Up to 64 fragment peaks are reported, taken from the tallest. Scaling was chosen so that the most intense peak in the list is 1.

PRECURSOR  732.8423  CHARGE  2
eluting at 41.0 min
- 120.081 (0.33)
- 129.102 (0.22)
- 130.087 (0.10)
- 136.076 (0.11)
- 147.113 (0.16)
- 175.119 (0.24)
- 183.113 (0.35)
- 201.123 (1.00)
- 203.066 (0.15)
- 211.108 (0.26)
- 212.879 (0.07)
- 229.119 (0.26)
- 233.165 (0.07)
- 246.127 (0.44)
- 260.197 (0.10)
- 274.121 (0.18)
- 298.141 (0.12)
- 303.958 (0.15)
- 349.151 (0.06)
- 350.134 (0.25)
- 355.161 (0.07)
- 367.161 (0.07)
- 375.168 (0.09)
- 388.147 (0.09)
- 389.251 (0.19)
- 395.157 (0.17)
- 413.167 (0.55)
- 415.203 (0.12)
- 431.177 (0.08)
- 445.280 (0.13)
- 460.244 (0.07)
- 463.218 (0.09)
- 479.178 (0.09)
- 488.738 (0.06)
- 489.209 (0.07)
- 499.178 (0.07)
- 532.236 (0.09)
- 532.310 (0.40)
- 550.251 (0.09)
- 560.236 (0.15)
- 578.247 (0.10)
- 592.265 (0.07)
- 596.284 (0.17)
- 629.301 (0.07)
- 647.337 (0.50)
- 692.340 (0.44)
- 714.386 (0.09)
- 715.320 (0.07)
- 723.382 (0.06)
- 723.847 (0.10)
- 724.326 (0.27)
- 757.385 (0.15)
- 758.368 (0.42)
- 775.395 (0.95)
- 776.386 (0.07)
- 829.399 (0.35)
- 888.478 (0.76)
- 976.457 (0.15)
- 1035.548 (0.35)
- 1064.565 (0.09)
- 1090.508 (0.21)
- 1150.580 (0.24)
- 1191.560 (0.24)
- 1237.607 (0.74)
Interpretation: C[Carbamidomethyl]LTNFHGMDLTR (prob. 99%)
Chemical formula: C61H97N19O19S2
Calculated mass: 1463.6650 Da
Precursor mass error: +3.5 ppm
Share of listed intensity explained: 25%
Bond coverage: 7 of 11
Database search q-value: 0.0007
Taxon: Homo sapiens
Specificity: one end was not made by the enzyme
Residues the ladder does not order: C1-L2, G7-D9, L10-T11
Peak labels: 246.127 = a2 | 692.340 = y6 | 829.399 = y7 | 120.081 = F immonium | 724.326 = p-NH3^2 | 1191.560 = y10 | 175.119 = y1 | 1090.508 = y9 | 389.251 = y3 | 274.121 = b2 | 596.284 = y10^2 | 976.457 = y8 | 415.203 = y7^2 | 375.168 = b3 | 489.209 = b4 | 488.738 = y8^2

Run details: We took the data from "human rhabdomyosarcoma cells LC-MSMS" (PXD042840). Derived from Homo sapiens. Proteolytic enzyme: trypsin. The mass spectrometer used was Q Exactive HF, with HCD as the fragmentation method.